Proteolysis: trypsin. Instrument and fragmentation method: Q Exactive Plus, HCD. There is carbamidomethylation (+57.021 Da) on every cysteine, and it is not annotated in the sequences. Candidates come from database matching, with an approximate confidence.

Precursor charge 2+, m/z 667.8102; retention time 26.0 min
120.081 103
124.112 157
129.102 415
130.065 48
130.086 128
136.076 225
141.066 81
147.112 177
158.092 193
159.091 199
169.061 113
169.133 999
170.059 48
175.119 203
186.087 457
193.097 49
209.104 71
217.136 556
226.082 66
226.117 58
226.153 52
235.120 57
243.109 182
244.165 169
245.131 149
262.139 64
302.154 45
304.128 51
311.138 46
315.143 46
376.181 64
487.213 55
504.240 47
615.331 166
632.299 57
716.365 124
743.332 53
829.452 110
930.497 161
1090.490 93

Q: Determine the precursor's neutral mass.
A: 1333.606 Da. Working: subtract the proton mass 1.00728 from the m/z, then multiply by 2.

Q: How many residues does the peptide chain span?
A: It has 11 residues.

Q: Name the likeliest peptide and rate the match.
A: IMGSWQQQNDK (firm, 99%)

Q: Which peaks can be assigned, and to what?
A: 129.102 -> y_1-H2O, 130.086 -> y_1-NH3, 147.112 -> y_1, 159.091 -> Imm-W, 217.136 -> a_2, 245.131 -> b_2, 262.139 -> y_2, 302.154 -> b_3, 376.181 -> y_3, 487.213 -> y_4-NH3, 504.240 -> y_4, 632.299 -> y_5, 743.332 -> y_6-NH3, 1090.490 -> y_9

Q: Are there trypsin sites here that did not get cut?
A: None.